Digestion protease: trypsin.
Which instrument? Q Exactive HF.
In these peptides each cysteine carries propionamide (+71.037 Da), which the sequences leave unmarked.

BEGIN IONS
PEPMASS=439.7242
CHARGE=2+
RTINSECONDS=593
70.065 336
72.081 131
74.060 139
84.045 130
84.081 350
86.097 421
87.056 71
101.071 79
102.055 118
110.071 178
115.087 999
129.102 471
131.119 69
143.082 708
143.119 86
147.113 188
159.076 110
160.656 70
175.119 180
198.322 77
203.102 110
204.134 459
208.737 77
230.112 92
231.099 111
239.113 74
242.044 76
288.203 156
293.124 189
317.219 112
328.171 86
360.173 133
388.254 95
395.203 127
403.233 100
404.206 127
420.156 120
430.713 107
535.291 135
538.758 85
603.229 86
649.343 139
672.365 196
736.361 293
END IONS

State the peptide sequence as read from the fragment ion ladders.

The precursor ion (m/z 439.7242, charge 2+) has a neutral mass of 877.434 Da.

y series read C-terminus first; origin at water plus a proton (19.018):
y1 147.113: +128.095 = K
y2 204.134: +57.021 = G
y3 317.219: +113.085 = L/I
y4 388.254: +71.035 = A
y5 535.291: +147.037 = M(+15.99)
y6 649.343: +114.052 = N
y7 736.361: +87.018 = S
From the final y ion to the whole peptide (MH+): 142.08 = tentatively A + A

In the b series, reading runs from the N-terminus and begins at a proton (1.007):
b2 143.082: +142.075 = tentatively A + A
b3 230.112: +87.030 = S

Combined: {142.075}SNM[Oxidation]ALGK. These steps give only the mass of each gap. L = Leu or Ile.

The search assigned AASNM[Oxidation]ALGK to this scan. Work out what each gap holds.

The gap of 142.075 is AA, calculated 142.074.
The whole peptide comes to 877.433 Da, against 877.434 measured.

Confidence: high
Fragment matches: 84.081 = imm(K-NH3) | 86.097 = imm(L/I) | 87.056 = imm(N) | 115.087 = a2 | 129.102 = y1-H2O | 143.082 = b2 | 147.113 = y1 | 159.076 = int AS | 204.134 = y2 | 230.112 = b3 | 317.219 = y3 | 360.173 = y7-NH3²⁺ | 388.254 = y4 | 395.203 = y8-H2O²⁺ | 404.206 = y8²⁺ | 420.156 = int ASNM[Oxidation] | 430.713 = prec-H2O²⁺ | 535.291 = y5 | 649.343 = y6 | 672.365 = y7-CH4SO | 736.361 = y7